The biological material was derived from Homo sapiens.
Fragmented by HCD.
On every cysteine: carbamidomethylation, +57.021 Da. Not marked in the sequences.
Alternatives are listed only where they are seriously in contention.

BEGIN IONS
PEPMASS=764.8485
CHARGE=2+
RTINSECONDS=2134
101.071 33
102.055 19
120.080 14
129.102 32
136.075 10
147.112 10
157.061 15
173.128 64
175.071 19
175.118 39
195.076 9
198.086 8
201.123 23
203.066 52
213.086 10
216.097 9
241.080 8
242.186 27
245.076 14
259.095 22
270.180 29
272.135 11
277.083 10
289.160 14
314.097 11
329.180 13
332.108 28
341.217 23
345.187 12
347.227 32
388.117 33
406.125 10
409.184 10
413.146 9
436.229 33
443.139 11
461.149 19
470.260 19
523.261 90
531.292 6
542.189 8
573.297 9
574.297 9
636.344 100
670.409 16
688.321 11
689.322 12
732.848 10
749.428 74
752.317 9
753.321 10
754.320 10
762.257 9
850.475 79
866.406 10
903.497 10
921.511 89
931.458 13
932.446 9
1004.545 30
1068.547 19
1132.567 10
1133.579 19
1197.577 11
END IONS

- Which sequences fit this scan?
  * SDEEM(ox)ATILSFNR: 99%

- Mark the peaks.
  y1	175.118
y2	289.160
y3	436.229
y4	523.261
y5	636.344
y6	749.428
y7	850.475
y8	921.511
y9	1068.547
b2	203.066
b3	332.108
b4	461.149
y2-17	272.135
y8-18	903.497
y9-64	1004.545
b3-18	314.097
b4-18	443.139
b7-18	762.257
a2	175.071
precursor-64^2+	732.848
internal LS-28	173.128
internal LS	201.123
internal DE	245.076
internal EM(ox)	277.083
internal EEM(ox)-18	388.117
internal EEM(ox)	406.125
immonium E	102.055
immonium F	120.080

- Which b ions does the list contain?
  b2, b3 and b4.

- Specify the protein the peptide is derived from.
  Aldo-keto reductase family 1 member B10 (AKR1B10, O60218), residues 282 to 294; the same sequence is also encoded elsewhere (other genes: 1).

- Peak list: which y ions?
  y1, y2, y3, y4, y5, y6, y7, y8 and y9.

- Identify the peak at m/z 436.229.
  For m/z 436.229, the assignment is y3: the last 3 residues (FNR), charge 1+.